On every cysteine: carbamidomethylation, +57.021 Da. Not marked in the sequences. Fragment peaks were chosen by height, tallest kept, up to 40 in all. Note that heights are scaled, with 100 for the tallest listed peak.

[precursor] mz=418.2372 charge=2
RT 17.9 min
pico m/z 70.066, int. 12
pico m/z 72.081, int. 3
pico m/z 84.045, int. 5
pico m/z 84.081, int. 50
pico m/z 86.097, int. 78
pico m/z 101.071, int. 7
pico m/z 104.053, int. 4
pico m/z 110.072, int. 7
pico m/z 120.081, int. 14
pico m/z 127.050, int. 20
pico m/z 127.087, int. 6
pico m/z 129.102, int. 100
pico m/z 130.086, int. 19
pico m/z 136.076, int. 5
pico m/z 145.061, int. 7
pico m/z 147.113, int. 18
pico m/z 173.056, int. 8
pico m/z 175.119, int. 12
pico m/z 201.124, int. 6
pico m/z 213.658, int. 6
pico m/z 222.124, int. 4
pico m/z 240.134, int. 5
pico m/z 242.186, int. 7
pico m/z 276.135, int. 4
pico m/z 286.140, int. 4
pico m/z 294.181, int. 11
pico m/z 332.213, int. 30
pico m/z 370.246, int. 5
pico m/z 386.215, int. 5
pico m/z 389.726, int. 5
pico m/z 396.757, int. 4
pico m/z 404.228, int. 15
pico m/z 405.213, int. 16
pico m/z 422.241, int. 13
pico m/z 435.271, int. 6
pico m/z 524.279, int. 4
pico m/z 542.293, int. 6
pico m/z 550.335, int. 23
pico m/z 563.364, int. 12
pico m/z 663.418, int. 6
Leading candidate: GDLKQFK - 99%
Elemental formula: C38H62N10O11
Error: -0.1 ppm
Explained intensity: 79%
Protein: 60S ribosomal protein L18a (DPMN_117837, A0A9D4GGG1)
Position in protein: 5-11
Taxon: Dreissena polymorpha
Neutral mass: 834.460 Da
Order not shown by the fragments: none
Fragment assignments: 84.045 [imm(Q-NH3)]; 84.081 [imm(K-NH3)]; 86.097 [imm(L/I)]; 101.071 [imm(Q)]; 120.081 [imm(F)]; 129.102 [y1-H2O]; 130.086 [y1-NH3]; 145.061 [a2]; 147.113 [y1]; 173.056 [b2]; 242.186 [int. LK]; 276.135 [int. QF]; 286.140 [b3]; 294.181 [y2]; 332.213 [y5(2+)]; 370.246 [int. LKQ]; 389.726 [y6(2+)]; 404.228 [y3-H2O]; 405.213 [y3-NH3]; 422.241 [y3]; 524.279 [b5-H2O]; 542.293 [b5]; 550.335 [y4]; 663.418 [y5]

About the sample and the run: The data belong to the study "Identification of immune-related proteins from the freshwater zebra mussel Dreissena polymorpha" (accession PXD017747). The sample originates from Dreissena polymorpha. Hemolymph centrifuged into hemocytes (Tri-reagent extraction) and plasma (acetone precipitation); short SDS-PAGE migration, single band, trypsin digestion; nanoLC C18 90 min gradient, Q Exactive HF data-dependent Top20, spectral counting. Digest: trypsin. The mass spectrometer used for acquisition was Q Exactive HF.